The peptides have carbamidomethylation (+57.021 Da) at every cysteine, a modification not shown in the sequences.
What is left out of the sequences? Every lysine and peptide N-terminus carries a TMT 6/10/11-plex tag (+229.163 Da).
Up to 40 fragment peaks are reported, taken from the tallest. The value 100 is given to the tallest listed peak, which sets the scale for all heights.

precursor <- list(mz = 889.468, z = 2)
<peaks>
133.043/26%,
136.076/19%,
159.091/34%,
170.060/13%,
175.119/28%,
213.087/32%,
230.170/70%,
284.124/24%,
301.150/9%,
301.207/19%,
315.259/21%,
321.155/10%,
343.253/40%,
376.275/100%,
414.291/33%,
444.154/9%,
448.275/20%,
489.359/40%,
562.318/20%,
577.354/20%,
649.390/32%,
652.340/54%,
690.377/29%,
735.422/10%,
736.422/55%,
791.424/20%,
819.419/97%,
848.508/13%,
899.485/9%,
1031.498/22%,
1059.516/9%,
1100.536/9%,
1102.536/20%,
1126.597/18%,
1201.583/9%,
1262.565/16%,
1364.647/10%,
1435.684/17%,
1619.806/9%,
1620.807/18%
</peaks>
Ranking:
1) LAYTGLYDSNIYR | very strong, 99%
Mods: only the fixed ones
Calculated mass: 1776.9249 Da
Intensity explained: 36%
Protein: Beta-barrel porin 2 (E8L03_20175, A0ABX6NK90)
Position in protein: 58-70
Fragment annotation: 175.119 y1 +R, 652.340 y5, 1100.536 y9, 1201.583 y10 +T, 1364.647 y11 +Y, 1435.684 y12 +A, 343.253 b1 +L, 414.291 b2 +A, 577.354 b3 +Y, 735.422 b5 +TG, 848.508 b6 +L, 1126.597 b8 +YD, 321.155 y2-NH3, 315.259 a1, 136.076 imm Y, 230.170 tag ion

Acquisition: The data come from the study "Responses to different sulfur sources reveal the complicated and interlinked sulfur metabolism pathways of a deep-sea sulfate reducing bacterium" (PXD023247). Organism of origin: Oceanidesulfovibrio marinus. Sample details: run type: fraction series; strain: CS1; material: cells. Cleaved with trypsin. MS2 spectra: HCD, acquired on Q Exactive Plus.